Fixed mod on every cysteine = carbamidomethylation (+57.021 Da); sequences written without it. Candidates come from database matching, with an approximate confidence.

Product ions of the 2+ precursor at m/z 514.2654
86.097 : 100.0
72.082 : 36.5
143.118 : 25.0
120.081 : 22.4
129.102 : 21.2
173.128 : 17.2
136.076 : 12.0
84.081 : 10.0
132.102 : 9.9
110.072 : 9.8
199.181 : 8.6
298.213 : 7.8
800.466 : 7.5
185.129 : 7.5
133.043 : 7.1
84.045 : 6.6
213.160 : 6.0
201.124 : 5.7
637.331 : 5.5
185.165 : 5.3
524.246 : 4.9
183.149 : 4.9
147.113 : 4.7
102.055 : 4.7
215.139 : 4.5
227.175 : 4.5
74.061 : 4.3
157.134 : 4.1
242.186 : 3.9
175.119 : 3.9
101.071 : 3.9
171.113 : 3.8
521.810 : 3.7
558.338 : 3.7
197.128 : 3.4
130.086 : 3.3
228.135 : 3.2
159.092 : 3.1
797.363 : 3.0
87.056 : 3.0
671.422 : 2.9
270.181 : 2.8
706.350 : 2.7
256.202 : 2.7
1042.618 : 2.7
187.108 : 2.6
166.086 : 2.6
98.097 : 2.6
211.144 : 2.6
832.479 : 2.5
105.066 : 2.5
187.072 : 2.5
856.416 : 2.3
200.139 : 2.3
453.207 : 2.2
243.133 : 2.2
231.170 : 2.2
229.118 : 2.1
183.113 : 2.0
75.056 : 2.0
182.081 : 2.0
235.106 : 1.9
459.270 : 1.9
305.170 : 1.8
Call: SIHDALCVI (0.75)
Measured neutral mass: 1026.516 Da
Marked peaks: y1 at 132.102, y2 at 231.170, b2 at 201.124, b4 at 453.207, b5 at 524.246, b6 at 637.331, b7 at 797.363, y2-H2O at 213.160, b2-H2O at 183.113, a2 at 173.128, internal AL-CO at 157.134, internal AL at 185.129, internal DA at 187.072, Imm-V at 72.082, Imm-L/I at 86.097, Imm-H at 110.072, Imm-C(cam) at 133.043

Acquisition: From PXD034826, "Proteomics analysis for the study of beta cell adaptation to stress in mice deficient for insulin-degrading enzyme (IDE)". The sample material stems from Mus musculus. The sample: strain: NOD; material: pancreatic islets. Digestion of the proteins employed trypsin. The mass spectrometer was timsTOF. Note that fragments of known charge are reported as if singly charged.